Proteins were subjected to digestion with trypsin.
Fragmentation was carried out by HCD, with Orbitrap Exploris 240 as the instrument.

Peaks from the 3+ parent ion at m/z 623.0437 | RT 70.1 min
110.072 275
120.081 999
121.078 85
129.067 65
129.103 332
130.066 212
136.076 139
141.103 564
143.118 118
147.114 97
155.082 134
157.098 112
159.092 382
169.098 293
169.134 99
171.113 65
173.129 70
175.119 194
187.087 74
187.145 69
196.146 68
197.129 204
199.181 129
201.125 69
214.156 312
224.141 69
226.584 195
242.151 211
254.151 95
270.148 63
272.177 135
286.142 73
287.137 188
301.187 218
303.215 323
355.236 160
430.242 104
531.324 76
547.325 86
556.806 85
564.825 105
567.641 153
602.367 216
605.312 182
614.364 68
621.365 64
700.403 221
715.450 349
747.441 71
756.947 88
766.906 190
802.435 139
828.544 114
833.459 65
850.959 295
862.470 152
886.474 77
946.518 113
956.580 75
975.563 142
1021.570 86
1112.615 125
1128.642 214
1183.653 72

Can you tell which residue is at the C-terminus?
Arginine, symbol R.

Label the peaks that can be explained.
175.119 y1, 214.156 a2, 224.141 b2-H2O, 242.151 b2, 286.142 internal IGD, 303.215 y2, 355.236 b3, 531.324 y4, 564.825 y10++, 602.367 y5, 621.365 y11++, 700.403 y13++, 715.450 y6, 756.947 y14++, 1021.570 b10-H2O, 1128.642 y10

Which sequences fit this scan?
{"QLLIGTIGDQILALDKR": "firm, 99%"}